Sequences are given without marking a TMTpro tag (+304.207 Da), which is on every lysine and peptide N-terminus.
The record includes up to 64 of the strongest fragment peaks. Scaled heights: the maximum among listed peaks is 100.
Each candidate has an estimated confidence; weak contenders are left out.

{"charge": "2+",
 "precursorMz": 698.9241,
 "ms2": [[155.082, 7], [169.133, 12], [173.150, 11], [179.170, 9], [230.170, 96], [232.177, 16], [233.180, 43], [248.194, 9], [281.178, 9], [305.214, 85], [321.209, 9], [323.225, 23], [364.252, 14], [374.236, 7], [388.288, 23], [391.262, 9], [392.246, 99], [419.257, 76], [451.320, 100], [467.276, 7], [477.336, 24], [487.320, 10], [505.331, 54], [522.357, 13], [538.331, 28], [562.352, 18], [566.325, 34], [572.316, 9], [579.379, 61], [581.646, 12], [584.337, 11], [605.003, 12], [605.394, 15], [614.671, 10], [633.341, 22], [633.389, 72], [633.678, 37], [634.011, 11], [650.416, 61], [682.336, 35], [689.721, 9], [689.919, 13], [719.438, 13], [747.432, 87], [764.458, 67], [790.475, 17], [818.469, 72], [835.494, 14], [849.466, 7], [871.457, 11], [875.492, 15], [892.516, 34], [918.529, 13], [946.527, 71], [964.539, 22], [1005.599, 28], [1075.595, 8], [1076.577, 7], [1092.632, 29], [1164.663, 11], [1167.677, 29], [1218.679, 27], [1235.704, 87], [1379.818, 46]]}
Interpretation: SLQNAQK - 99%
Modified residues: only the fixed ones | Chemical formula: C48[13C]14H107N13[15N]4O18 | Explained intensity: 53% | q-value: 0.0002 | Organism: Mus musculus
Peak labels:
305.214,whole tag
364.252,a1
392.246,b1
451.320,y1
477.336,a2
487.320,b2-H2O
505.331,b2
562.352,y2-NH3
579.379,y2
605.394,a3
633.389,b3
650.416,y3
689.919,precursor-H2O^2+
719.438,a4
747.432,b4
764.458,y4
790.475,a5
818.469,b5
875.492,y5-NH3
892.516,y5
918.529,a6
946.527,b6
1005.599,y6

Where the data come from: The sample was prepared from Mus musculus. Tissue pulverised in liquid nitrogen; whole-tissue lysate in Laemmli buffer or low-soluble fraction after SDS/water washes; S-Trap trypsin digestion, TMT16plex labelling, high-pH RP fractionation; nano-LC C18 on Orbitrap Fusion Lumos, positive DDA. Recorded for this sample: strain: C57BL/6J; genotype: wild type; mixed in run: ages 6, 15, 24 and 30 months. The protease used was trypsin. Instrument = Orbitrap Fusion Lumos.